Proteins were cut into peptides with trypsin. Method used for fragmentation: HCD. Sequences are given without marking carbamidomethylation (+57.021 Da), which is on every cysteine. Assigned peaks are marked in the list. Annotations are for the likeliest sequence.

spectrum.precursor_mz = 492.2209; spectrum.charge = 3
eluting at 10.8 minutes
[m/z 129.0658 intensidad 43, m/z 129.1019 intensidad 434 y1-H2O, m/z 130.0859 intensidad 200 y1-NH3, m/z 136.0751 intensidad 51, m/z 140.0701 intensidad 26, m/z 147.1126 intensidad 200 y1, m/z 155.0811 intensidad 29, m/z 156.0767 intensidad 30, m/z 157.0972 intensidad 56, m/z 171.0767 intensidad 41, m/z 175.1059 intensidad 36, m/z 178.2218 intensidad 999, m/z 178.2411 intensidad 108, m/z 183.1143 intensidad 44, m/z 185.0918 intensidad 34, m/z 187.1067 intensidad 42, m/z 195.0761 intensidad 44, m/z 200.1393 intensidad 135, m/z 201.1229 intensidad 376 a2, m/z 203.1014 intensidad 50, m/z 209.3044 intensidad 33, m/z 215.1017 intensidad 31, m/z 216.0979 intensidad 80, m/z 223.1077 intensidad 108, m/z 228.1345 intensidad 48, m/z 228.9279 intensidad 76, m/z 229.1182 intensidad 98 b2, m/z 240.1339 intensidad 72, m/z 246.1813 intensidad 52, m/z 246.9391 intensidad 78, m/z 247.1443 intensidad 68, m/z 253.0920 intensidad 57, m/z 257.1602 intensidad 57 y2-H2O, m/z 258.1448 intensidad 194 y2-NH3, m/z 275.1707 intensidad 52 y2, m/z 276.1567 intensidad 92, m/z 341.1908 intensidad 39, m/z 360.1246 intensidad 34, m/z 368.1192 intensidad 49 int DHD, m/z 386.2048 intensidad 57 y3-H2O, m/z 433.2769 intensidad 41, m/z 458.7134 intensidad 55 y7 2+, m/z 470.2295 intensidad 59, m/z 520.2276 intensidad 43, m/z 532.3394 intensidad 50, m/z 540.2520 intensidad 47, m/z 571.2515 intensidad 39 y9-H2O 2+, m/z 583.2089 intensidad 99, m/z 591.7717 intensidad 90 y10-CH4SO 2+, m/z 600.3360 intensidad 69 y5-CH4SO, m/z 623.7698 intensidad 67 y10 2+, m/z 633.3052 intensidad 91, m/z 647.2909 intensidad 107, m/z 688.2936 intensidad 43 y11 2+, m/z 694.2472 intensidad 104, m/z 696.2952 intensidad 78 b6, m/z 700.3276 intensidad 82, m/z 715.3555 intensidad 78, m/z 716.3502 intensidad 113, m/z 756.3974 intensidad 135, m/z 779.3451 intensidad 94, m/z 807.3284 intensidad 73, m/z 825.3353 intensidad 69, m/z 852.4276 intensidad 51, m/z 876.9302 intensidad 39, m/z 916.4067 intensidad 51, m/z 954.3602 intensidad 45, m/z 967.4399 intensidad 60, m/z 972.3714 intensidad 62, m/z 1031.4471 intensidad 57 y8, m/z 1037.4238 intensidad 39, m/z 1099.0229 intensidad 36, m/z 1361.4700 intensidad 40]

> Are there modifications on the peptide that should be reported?
Yes. The peptide carries the following: oxidation on M9.

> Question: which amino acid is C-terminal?
That is lysine (K).

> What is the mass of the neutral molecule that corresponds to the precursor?
By the relation M = (m/z − 1.00728) × 3, M is 1473.641 Da.

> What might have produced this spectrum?
1. VESQDHDLM[+15.9949]EQK 99%

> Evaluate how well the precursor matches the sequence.
m/z (calc) = 492.2208; error = +0.2 ppm.

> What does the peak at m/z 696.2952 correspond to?
Identity of m/z 696.2952: b6 - the first 6 residues (VESQDH), charge 1+.

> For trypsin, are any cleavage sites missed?
None were missed.